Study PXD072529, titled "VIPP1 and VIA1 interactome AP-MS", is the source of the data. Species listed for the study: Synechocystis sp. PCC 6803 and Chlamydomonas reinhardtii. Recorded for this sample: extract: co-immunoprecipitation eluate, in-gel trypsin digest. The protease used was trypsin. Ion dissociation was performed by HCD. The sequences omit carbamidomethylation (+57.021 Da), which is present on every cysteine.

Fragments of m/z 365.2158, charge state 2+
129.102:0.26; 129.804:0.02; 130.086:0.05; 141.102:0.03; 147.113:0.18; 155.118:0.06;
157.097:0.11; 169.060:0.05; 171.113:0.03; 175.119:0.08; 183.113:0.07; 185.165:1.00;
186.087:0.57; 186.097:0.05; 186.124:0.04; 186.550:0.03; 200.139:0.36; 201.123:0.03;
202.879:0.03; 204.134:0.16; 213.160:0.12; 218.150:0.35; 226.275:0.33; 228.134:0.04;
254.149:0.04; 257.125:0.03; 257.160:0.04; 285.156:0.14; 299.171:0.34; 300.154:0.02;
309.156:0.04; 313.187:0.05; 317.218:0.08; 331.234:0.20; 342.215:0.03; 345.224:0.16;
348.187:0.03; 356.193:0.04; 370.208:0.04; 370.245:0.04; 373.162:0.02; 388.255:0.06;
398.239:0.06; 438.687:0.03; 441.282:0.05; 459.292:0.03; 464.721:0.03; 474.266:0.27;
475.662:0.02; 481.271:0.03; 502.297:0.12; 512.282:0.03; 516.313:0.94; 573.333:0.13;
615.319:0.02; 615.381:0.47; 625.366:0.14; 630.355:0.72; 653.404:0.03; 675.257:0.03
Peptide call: VGGAGGLAK (very strong)
Modified residues: none | Calculated mass: 728.4181 Da | Bond coverage: 8 of 8 | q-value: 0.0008 | Organism: Chlamydomonas reinhardtii | Observed mass: 728.417 Da
Marked peaks: y6 516.313, y8 630.355, internal GGA 186.087, y2-H2O 200.139, y2 218.150, internal AGGL 299.171, a2 129.102, y3 331.234, y1 147.113, b4 285.156, y7 573.333, b2 157.097, y4 388.255, y1-NH3 130.086, a3 186.124, internal GGL 228.134, a4 257.160, y4-H2O 370.245, y2-NH3 201.123, b7 512.282